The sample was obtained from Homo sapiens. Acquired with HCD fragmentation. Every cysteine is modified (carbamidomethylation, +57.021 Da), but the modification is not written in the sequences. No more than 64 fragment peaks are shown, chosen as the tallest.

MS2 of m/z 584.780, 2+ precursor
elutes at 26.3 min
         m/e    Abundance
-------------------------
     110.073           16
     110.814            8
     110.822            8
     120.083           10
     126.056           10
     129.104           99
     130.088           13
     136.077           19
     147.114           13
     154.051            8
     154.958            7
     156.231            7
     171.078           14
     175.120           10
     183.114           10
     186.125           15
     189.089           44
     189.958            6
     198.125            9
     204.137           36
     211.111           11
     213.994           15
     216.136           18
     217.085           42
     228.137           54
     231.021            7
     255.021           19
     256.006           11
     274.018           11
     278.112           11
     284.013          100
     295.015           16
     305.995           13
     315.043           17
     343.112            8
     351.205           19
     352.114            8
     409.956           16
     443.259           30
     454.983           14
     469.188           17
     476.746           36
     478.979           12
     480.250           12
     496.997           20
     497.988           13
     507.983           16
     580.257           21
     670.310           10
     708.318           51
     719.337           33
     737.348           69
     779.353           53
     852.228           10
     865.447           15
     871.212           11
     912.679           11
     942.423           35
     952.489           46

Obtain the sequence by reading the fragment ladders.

The precursor sits at m/z 584.780 with charge 2+, so the neutral mass is 1167.545 Da.

y ladder, starting at 19.018 for water plus a proton, read from the C-terminus:
y1 147.114: +128.096 = K
y2 204.137: +57.023 = G
y3 351.205: +147.068 = F
y4 480.250: +129.045 = E
y6 737.348: +257.098 = perhaps A + W, or C(+57.02) + P, or E + Q (order unknown)
y7 865.447: +128.099 = K
y8 952.489: +87.042 = S
How far from the last y ion to MH+? 216.06 = perhaps D + T, or E + S (order unknown)

Partial sequence: [gap 216.06]SK[gap 257.098]EFGK.

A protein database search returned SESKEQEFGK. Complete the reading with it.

216.06: SE, 216.075 by calculation
257.098: EQ, 257.101 by calculation
The whole peptide comes to 1167.541 Da, against 1167.545 measured.

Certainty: 99%
Matched peaks:
mz,ion
120.083,imm(F)
129.104,y1-H2O
130.088,y1-NH3
147.114,y1
186.125,y2-H2O
189.089,a2
204.137,y2
217.085,b2
351.205,y3
476.746,y8^2
480.250,y4
719.337,y6-H2O
737.348,y6
865.447,y7
952.489,y8